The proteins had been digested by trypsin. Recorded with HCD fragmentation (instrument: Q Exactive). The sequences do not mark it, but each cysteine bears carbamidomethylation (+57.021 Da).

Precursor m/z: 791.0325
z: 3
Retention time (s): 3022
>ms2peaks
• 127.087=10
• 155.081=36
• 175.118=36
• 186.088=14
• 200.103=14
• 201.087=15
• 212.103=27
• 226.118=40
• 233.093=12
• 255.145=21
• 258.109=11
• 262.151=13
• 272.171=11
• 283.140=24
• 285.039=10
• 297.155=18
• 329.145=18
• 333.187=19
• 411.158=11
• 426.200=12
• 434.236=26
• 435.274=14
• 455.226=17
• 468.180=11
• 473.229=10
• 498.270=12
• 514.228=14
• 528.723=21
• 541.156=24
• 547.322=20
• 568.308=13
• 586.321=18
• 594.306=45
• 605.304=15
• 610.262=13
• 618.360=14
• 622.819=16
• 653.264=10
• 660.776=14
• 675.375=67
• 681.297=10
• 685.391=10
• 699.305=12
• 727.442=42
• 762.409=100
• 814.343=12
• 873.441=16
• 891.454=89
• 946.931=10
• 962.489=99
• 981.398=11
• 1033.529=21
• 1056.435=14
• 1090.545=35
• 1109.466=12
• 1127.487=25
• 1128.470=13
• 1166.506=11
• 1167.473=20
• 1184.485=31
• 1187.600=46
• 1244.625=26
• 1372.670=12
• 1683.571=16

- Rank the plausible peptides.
  AGAEGGAGGADGQGAGPGAAESGALTASR
Chance of being right: 0.99

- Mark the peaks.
  * 762.409 = y(8)
* 962.489 = y(10)
* 891.454 = y(9)
* 675.375 = y(7)
* 1187.600 = y(13)
* 594.306 = y(13)++
* 226.118 = internal AGP
* 155.081 = internal GP
* 175.118 = y(1)
* 1090.545 = y(12)
* 1184.485 = b(16)
* 212.103 = internal GPG
* 1244.625 = y(14)
* 434.236 = y(4)
* 1127.487 = b(15)
* 283.140 = internal GAGP
* 1033.529 = y(11)
* 1167.473 = b(16)-NH3
* 547.322 = y(5)
* 333.187 = y(3)
* 297.155 = internal PGAA
* 329.145 = b(4)
* 622.819 = y(14)++
* 873.441 = y(9)-H2O
* 201.087 = internal AE
* 186.088 = internal GQ
* 618.360 = y(6)
* 514.228 = b(7)
* 200.103 = b(3)
* 1056.435 = b(14)
* 610.262 = b(9)-H2O
* 262.151 = y(2)
* 1372.670 = y(16)
* 814.343 = b(11)
* 426.200 = internal PGAAE
* 699.305 = b(10)
* 1109.466 = b(15)-H2O
* 258.109 = internal GAE
* 981.398 = b(13)-H2O
* 127.087 = internal GP-CO
* 473.229 = y(10)-NH3++
* 681.297 = b(10)-H2O

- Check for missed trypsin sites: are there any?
  None were missed.

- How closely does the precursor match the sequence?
  Calculated m/z 791.0338 implies an error of -1.7 ppm.